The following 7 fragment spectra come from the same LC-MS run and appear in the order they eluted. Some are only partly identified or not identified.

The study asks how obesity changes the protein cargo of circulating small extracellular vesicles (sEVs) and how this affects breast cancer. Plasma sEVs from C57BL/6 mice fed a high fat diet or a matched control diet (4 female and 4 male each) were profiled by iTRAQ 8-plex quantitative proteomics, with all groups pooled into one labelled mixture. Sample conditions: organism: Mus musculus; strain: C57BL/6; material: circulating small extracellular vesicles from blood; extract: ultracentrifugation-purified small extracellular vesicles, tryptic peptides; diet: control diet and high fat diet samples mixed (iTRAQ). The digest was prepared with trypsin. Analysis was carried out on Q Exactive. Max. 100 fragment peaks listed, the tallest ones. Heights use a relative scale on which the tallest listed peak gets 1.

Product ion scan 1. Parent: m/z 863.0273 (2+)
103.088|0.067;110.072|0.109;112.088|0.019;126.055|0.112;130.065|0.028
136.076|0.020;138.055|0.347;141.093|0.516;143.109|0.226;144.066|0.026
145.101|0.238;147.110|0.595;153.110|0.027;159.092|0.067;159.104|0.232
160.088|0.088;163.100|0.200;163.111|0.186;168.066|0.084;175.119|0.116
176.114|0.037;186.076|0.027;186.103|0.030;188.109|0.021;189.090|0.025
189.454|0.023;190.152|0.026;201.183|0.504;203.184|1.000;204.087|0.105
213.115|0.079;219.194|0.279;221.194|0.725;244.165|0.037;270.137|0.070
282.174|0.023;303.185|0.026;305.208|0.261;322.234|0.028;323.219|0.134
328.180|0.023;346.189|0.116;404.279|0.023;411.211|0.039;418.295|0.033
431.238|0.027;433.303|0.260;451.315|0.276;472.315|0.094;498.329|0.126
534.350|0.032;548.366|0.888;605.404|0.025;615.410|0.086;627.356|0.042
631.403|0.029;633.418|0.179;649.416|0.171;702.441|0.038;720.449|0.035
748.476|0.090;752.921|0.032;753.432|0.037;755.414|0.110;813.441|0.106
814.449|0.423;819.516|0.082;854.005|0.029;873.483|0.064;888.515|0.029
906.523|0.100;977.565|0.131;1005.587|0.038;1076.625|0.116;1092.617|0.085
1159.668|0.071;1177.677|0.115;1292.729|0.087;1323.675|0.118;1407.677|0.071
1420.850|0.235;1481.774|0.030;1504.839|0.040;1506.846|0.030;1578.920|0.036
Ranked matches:
* K[iTRAQ8plex]TVSWAVTPK[iTRAQ8plex] [0.50]
* [iTRAQ8plex]-KTVSWAVTPK[iTRAQ8plex] [0.45]
These differ only in where the modification sits.
Fragment ions (first sequence): 159.092 -> imm. W | 305.208 -> intact tag | 433.303 -> y1-H2O | 451.315 -> y1 | 534.350 -> b2 | 548.366 -> y2 | 615.410 -> b3-H2O | 631.403 -> y3-H2O | 633.418 -> b3 | 649.416 -> y3 | 702.441 -> b4-H2O | 720.449 -> b4 | 748.476 -> y4 | 819.516 -> y5 | 854.005 -> parent-H2O(2+) | 888.515 -> b5-H2O | 906.523 -> b5 | 977.565 -> b6 | 1005.587 -> y6 | 1076.625 -> b7 | 1092.617 -> y7 | 1159.668 -> b8-H2O | 1177.677 -> b8 | 1292.729 -> y9

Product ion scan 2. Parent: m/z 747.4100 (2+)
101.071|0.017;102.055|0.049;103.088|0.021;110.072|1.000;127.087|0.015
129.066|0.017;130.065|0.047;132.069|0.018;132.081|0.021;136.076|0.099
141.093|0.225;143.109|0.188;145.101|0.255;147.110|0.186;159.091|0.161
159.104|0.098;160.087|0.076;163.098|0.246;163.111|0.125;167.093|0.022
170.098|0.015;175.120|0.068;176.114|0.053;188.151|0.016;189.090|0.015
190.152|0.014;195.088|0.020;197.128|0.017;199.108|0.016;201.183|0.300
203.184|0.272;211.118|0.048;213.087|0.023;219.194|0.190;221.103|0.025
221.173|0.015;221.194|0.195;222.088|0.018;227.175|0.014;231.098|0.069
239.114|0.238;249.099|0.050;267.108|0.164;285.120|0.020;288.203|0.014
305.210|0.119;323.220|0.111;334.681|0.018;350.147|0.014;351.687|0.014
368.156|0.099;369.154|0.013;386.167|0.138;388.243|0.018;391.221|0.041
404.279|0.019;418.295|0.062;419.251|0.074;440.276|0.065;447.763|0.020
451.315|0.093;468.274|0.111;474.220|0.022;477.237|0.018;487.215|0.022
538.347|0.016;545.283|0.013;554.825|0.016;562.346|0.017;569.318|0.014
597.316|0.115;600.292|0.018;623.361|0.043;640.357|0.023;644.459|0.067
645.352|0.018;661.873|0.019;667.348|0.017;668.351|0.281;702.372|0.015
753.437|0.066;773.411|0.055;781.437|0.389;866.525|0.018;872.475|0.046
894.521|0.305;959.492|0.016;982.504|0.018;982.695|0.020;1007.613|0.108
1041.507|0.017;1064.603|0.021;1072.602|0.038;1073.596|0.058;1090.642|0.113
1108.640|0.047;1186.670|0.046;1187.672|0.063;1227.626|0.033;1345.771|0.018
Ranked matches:
* [iTRAQ8plex]-YEALLLTHET [0.99]
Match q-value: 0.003
Cleavage: one end was not made by the enzyme
Fragment ions: 102.055 -> y1-H2O | 110.072 -> imm. H | 136.076 -> imm. Y | 231.098 -> y2-H2O | 305.210 -> intact tag | 368.156 -> y3-H2O | 386.167 -> y3 | 440.276 -> a1 | 468.274 -> b1 | 487.215 -> y4 | 569.318 -> a2 | 597.316 -> b2 | 600.292 -> y5 | 623.361 -> b8(2+) | 640.357 -> a3 | 668.351 -> b3 | 781.437 -> b4 | 866.525 -> a5 | 894.521 -> b5 | 1007.613 -> b6 | 1090.642 -> b7-H2O | 1108.640 -> b7

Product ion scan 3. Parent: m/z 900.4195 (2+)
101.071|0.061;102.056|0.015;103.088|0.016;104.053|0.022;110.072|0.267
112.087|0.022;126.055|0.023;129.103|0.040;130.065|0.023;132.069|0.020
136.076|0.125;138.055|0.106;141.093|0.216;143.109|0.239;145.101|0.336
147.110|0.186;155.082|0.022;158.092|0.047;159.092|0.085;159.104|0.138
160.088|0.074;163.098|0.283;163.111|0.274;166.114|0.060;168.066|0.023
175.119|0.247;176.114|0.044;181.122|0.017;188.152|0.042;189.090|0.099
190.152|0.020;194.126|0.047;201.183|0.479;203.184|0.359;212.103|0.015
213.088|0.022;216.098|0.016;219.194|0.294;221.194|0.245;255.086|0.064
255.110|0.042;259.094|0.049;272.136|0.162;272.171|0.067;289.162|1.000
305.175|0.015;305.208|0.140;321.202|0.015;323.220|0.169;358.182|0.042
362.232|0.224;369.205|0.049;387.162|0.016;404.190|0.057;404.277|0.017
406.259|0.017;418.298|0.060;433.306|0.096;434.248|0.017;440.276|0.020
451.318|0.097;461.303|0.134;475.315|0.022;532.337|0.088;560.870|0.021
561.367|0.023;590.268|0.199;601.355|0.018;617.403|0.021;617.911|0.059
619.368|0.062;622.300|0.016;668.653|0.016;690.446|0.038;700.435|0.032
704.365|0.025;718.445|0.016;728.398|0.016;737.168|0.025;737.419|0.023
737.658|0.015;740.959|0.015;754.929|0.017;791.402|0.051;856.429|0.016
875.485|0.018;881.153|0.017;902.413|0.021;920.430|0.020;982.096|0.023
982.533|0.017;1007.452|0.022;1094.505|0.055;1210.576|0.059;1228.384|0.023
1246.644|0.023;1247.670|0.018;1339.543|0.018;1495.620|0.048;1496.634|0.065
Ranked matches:
* [+304.2054]-GVASVC[+45.9877]VEDWN[+0.9840]NR [0.90]
Fragment ions: 102.056 -> imm. E | 112.087 -> imm. R-NH3 | 158.092 -> y1-NH3 | 159.092 -> imm. W | 175.119 -> y1 | 272.136 -> y2-NH3 | 289.162 -> y2 | 362.232 -> b1 | 387.162 -> y3-NH3 | 404.190 -> y3 | 433.306 -> a2 | 461.303 -> b2 | 532.337 -> b3 | 590.268 -> y4 | 601.355 -> b4-H2O | 619.368 -> b4 | 690.446 -> a5 | 700.435 -> b5-H2O | 718.445 -> b5 | 1210.576 -> b9 | 1339.543 -> y11

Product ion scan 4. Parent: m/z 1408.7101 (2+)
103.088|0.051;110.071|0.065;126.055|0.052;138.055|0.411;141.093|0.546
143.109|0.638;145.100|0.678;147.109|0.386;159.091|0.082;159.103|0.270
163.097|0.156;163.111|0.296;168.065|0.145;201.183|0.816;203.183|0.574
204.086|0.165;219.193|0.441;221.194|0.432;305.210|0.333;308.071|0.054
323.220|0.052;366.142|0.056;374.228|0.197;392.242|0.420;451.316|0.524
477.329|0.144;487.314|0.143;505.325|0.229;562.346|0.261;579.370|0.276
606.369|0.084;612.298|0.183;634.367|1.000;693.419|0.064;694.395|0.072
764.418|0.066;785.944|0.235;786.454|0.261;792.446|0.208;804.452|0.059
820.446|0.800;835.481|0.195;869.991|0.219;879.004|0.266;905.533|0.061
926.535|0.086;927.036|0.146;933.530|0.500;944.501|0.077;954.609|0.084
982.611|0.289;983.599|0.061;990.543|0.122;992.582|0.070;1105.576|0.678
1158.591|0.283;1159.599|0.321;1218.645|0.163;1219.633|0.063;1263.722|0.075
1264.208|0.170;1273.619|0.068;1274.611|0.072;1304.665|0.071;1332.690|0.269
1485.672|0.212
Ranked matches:
* [iTRAQ8plex]-SLEWIGDINPNN[Deamidated]GGTSYNQK[iTRAQ8plex] [0.80]
* [iTRAQ8plex]-SLEWIGDINPNNGGTSYN[Deamidated]QK[iTRAQ8plex] [0.15]
These differ only in where the modification sits.
Fragment ions (first sequence): 159.091 -> imm. W | 305.210 -> intact tag | 392.242 -> b1 | 451.316 -> y1 | 477.329 -> a2 | 487.314 -> b2-H2O | 505.325 -> b2 | 562.346 -> y2-NH3 | 579.370 -> y2 | 606.369 -> a3 | 634.367 -> b3 | 693.419 -> y3 | 792.446 -> a4 | 820.446 -> b4 | 905.533 -> a5 | 933.530 -> b5 | 990.543 -> b6 | 1105.576 -> b7 | 1158.591 -> y8 | 1159.599 -> y8 13C | 1218.645 -> b8 | 1273.619 -> y9 | 1274.611 -> y9 13C | 1332.690 -> b9

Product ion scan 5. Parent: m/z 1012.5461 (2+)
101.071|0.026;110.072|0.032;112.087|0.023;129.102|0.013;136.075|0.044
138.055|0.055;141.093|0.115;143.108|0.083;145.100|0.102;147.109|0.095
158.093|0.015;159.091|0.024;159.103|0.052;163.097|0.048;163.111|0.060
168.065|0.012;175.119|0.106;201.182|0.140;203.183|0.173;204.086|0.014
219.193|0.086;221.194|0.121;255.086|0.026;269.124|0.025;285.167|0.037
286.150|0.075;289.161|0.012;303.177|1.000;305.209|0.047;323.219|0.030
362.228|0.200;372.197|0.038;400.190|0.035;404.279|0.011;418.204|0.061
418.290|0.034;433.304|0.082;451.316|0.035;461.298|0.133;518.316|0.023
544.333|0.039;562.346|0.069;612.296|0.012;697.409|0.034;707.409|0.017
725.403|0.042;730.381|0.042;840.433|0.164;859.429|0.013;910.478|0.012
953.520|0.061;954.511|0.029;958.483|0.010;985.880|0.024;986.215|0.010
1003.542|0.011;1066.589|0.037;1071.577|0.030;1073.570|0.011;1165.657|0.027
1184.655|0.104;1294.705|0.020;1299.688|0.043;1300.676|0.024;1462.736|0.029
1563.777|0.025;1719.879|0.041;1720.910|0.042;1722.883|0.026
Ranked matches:
* [iTRAQ8plex]-GVTYN[Deamidated]IIVEALQN[Deamidated]QR [0.99]
Fragment ions: 101.071 -> imm. Q | 112.087 -> imm. R-NH3 | 136.075 -> imm. Y | 158.093 -> y1-NH3 | 175.119 -> y1 | 285.167 -> y2-H2O | 286.150 -> y2-NH3 | 303.177 -> y2 | 305.209 -> intact tag | 362.228 -> b1 | 400.190 -> y3-H2O | 418.204 -> y3 | 433.304 -> a2 | 461.298 -> b2 | 544.333 -> b3-H2O | 562.346 -> b3 | 697.409 -> a4 | 707.409 -> b4-H2O | 725.403 -> b4 | 730.381 -> y6 | 840.433 -> b5 | 859.429 -> y7 | 953.520 -> b6 | 958.483 -> y8 | 1003.542 -> parent-H2O(2+) | 1066.589 -> b7 | 1071.577 -> y9 | 1165.657 -> b8 | 1184.655 -> y10 | 1294.705 -> b9 | 1299.688 -> y11 | 1462.736 -> y12 | 1563.777 -> y13

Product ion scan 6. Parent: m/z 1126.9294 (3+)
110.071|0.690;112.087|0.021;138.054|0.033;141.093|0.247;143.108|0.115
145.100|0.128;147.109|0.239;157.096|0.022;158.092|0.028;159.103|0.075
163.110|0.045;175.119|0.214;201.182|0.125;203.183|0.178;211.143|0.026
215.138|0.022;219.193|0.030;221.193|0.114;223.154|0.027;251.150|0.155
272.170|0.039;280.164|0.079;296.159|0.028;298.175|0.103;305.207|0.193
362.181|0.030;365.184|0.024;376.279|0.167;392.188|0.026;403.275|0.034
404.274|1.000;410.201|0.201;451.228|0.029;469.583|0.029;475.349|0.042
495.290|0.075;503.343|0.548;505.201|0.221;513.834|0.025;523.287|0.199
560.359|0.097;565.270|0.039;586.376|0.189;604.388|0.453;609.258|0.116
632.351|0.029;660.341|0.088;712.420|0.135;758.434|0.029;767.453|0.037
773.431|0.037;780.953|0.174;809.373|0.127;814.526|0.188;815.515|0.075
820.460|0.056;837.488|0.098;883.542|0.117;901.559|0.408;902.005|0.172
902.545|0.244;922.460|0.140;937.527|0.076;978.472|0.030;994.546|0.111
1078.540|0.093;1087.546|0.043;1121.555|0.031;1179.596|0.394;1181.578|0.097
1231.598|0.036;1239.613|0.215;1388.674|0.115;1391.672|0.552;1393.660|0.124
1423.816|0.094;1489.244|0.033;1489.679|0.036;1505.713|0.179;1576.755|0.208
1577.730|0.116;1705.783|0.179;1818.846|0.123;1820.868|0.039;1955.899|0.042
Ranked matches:
* [iTRAQ8plex]-VVTPLSPPTNLHLEANPDTGVLTVSW[Dioxidation]ER [0.85]
Fragment ions: 110.071 -> imm. H | 112.087 -> imm. R-NH3 | 157.096 -> int. GV | 158.092 -> y1-NH3 | 175.119 -> y1 | 211.143 -> int. PL | 215.138 -> int. LT | 223.154 -> int. LH-CO | 251.150 -> int. LH | 280.164 -> int. VTP-H2O | 296.159 -> int. PPT | 298.175 -> int. VTP | 376.279 -> a1 | 404.274 -> b1 | 410.201 -> int. PPTN | 451.228 -> int. HLEA | 475.349 -> a2 | 503.343 -> b2 | 505.201 -> y3-NH3 | 523.287 -> int. PPTNL | 586.376 -> b3-H2O | 604.388 -> b3 | 609.258 -> y4 | 660.341 -> int. PPTNLH | 780.953 -> b12(2+) | 809.373 -> y6 | 814.526 -> b5 | 837.488 -> b13(2+) | 883.542 -> b6-H2O | 901.559 -> b6 | 902.005 -> b14(2+) | 922.460 -> y7 | 937.527 -> b15(2+) | 978.472 -> y17(2+) | 994.546 -> b16(2+) | 1078.540 -> y9 | 1179.596 -> y10 | 1239.613 -> y22(2+) | 1391.672 -> y12 | 1423.816 -> b11 | 1505.713 -> y13 | 1576.755 -> y14 | 1705.783 -> y15 | 1818.846 -> y16 | 1955.899 -> y17

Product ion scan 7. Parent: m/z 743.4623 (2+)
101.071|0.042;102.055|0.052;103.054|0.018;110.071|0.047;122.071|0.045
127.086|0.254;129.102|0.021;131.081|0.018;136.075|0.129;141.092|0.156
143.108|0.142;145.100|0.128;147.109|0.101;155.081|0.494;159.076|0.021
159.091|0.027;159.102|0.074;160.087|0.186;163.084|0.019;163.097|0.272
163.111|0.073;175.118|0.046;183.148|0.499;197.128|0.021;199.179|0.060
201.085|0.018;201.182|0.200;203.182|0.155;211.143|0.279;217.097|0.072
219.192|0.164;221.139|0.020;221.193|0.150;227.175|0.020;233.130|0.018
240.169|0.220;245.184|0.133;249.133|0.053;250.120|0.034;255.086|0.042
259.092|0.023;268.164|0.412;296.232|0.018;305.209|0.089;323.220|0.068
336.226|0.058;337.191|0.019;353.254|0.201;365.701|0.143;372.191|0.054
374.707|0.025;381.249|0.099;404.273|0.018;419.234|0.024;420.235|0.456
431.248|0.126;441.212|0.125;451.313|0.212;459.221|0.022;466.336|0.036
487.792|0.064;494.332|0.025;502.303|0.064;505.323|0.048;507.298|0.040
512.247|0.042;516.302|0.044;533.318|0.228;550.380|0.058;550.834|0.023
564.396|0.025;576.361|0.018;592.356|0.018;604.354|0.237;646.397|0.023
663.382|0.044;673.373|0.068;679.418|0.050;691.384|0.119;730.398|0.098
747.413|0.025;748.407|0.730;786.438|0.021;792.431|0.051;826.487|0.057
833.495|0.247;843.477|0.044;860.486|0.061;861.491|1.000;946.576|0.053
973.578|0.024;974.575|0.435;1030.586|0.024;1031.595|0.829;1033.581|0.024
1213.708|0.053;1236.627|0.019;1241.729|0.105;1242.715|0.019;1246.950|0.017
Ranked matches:
* [iTRAQ8plex]-DIASGLIGPLIL [0.99]
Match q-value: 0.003
Cleavage: one end was not made by the enzyme
Fragment ions: 227.175 -> y2-H2O | 245.184 -> y2 | 268.164 -> int. IGP | 305.209 -> intact tag | 381.249 -> int. LIGP | 420.235 -> b1 | 505.323 -> a2 | 533.318 -> b2 | 576.361 -> a3 | 604.354 -> b3 | 673.373 -> b4-H2O | 691.384 -> b4 | 730.398 -> b5-H2O | 748.407 -> b5 | 833.495 -> a6 | 843.477 -> b6-H2O | 861.491 -> b6 | 946.576 -> a7 | 974.575 -> b7 | 1031.595 -> b8 | 1241.729 -> b10